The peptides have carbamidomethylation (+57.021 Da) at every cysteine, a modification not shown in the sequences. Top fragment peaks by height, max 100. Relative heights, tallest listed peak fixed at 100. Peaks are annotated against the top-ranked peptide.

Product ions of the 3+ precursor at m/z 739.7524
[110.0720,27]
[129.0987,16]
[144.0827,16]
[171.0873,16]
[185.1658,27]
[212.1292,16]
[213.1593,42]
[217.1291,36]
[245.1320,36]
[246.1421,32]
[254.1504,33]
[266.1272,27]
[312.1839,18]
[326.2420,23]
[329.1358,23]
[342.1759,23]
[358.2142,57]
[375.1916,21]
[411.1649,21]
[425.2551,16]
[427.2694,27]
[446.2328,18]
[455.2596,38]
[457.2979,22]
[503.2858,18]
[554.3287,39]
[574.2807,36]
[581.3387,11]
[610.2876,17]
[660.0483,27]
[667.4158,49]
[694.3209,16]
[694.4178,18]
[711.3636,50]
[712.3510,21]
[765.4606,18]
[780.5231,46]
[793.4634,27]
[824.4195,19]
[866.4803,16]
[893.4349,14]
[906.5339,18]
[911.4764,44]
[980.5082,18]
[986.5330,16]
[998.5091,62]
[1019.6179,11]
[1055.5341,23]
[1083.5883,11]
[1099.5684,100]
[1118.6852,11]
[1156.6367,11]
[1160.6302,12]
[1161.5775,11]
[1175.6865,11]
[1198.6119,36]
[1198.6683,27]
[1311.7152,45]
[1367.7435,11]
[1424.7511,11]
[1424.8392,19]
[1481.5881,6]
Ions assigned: [(375.1916, "y3 +EAR"), (446.2328, "y4 +A"), (711.3636, "y6 +HQ"), (911.4764, "y8 +SL"), (998.5091, "y9 +S"), (1099.5684, "y10 +T"), (1198.6119, "y11 +V"), (1311.7152, "y12 +L"), (793.4634, "b7"), (906.5339, "b8 +L"), (1019.6179, "b9 +L"), (1118.6852, "b10 +V"), (986.5330, "b18++"), (694.3209, "y6-NH3"), (980.5082, "y9-H2O"), (765.4606, "a7"), (326.2420, "internal LVL"), (455.2596, "internal PPFL"), (554.3287, "internal PPFLV"), (667.4158, "internal PPFLVL"), (110.0720, "immonium H")]
Rank 1: [-17.0265]-QKPPFLVLLVTSSLHQAEAR [confident, 99%]
Modified residues: cyclisation to pyroglutamate on the N-terminus; Precursor error: +1.6 ppm; Intensity explained: 43%; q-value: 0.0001; Protein: Hexosyltransferase (B3GALT5, A0A5F9CJ87)

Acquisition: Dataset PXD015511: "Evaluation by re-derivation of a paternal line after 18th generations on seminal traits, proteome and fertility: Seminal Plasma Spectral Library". Species sampled: Oryctolagus cuniculus. Pooled seminal plasma was resolved by 1D SDS-PAGE into 5 slices, in-gel trypsin digested, and analysed by nano-LC (C18, 30 min gradient) on a TripleTOF 5600 in data-dependent acquisition for a spectral library. Sample conditions: strain: paternal line R; material: seminal plasma; extract: 1D SDS-PAGE gel slices, in-gel trypsin digest. Proteolysis: trypsin. Measured on TripleTOF 5600.